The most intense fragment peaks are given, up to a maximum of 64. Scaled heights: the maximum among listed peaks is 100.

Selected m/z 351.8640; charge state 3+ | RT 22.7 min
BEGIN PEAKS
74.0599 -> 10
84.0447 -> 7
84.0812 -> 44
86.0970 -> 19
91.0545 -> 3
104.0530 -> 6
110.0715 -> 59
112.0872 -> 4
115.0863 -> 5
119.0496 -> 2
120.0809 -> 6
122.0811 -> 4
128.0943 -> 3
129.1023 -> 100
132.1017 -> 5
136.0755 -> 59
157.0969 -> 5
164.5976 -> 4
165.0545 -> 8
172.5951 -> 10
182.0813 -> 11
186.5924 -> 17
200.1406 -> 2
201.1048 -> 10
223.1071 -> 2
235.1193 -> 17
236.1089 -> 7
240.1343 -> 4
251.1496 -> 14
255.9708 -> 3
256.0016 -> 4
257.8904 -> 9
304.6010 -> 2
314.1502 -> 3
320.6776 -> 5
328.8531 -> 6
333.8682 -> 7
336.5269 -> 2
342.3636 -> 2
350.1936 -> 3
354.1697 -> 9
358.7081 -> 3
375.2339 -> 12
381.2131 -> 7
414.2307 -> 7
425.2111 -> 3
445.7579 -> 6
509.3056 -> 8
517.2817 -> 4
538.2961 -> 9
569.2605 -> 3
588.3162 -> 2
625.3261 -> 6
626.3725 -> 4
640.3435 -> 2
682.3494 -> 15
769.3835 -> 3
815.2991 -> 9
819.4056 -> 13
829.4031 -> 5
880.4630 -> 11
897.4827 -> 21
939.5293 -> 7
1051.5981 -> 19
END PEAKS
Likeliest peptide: GVKEMKKAY (very strong)
PTMs: none
Formula: C47H80N12O13S
Intensity explained: 44%
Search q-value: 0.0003
Order not fixed by the main ion series: G1-V2, K7-A8
Fragment ions: 84.04 = imm E-18, 84.08 = imm K-17, 104.05 = imm M, 129.10 = a2, 136.08 = imm Y, 157.10 = b2, 182.08 = y1, 320.68 = y5^2, 381.21 = y3, 414.23 = b4, 509.31 = y4, 517.28 = int. KEMK, 640.34 = y5, 769.38 = y6, 880.46 = y7-17, 897.48 = y7
Likely also present: HPHGSYSRL, 3+, precursor 351.85. Ions: 132.10 = y1, 235.12 = b2, 375.23 = y3, 538.30 = y4, 625.33 = y5, 682.35 = y6, 819.41 = y7

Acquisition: Material from Homo sapiens was analysed. Sample conditions: extract: MHC class I immunoprecipitated peptides. There was no protease digestion in this experiment. Data were collected on orbitrap.